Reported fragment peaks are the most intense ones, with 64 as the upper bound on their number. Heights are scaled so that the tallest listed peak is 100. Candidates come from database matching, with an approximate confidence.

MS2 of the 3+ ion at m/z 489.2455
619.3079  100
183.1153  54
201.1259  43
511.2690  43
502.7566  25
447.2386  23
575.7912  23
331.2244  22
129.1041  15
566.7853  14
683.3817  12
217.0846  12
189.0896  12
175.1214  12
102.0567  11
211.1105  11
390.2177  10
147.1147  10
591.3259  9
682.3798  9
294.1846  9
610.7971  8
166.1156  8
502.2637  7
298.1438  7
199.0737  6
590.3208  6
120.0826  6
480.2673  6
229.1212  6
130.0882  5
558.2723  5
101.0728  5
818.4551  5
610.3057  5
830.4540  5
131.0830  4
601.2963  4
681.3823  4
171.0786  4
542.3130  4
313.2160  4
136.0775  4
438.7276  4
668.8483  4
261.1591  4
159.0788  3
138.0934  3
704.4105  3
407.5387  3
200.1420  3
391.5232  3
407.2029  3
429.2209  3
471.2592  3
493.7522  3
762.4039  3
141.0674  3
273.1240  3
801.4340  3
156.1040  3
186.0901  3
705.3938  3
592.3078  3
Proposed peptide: EVSEQNGYIDRR, 0.99
PTMs: none
Molecular formula: C60H96N20O23
Calculated mass: 1464.6957 Da
Precursor error: +12.9 ppm
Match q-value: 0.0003
Observed mass: 1464.715 Da
Stretches of unproven order: G7-D10
Identified fragments: y10^2+ 619.3079 | a2 201.1259 | y8^2+ 511.2690 | y8-NH3^2+ 502.7566 | y7^2+ 447.2386 | y9^2+ 575.7912 | y2 331.2244 | y9-H2O^2+ 566.7853 | SE internal 217.0846 | SE-CO internal 189.0896 | y1 175.1214 | a1 102.0567 | b2-H2O 211.1105 | y6^2+ 390.2177 | y10-NH3^2+ 610.7971 | y2^2+ 166.1156 | y8-H2O^2+ 502.2637 | b3-H2O 298.1438 | SE-H2O internal 199.0737 | b2 229.1212 | immonium Q 101.0728 | y10-H2O^2+ 610.3057 | y4-NH3 542.3130 | y2-H2O 313.2160 | immonium Y 136.0775 | y7-NH3^2+ 438.7276 | y11^2+ 668.8483 | y6-NH3 762.4039

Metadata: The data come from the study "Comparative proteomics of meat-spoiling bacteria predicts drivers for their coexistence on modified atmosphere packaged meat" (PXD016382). Recorded for this sample: material: bacterial cells; medium: meat simulation medium; time: exponential growth phase. The proteins underwent trypsin digestion. Setup: Q Exactive HF-X, HCD.